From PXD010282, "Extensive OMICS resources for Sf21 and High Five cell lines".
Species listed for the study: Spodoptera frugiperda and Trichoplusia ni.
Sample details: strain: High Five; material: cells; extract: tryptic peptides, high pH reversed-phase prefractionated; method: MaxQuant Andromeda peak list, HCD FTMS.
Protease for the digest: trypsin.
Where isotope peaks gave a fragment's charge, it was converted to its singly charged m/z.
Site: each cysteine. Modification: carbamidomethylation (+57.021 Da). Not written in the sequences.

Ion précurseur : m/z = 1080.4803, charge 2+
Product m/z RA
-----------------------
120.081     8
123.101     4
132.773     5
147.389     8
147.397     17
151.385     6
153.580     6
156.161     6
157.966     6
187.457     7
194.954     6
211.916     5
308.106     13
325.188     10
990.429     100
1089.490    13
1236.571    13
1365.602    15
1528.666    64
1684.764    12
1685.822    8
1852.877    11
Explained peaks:
y9	990.429
y10	1089.490
y11	1236.571
y12	1365.602
y13	1528.666
y15	1684.764
y17	1852.877
b2	308.106
int. PAGV	325.188
imm F	120.081
Sequence: FCPAGVYEFVPMESGEGQR
P(correct): 0.90
Mods: only the fixed ones; Molecular formula: C95H138N24O30S2; Mass error: +0.4 ppm; Intensity explained: 76%; Cleavages seen: 7 of 18; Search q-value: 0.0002; Species: Trichoplusia ni; Measured neutral mass: 2158.946 Da; Residues whose order the peaks leave open: F1-C2, P3-A4, G5-V6, P11-R19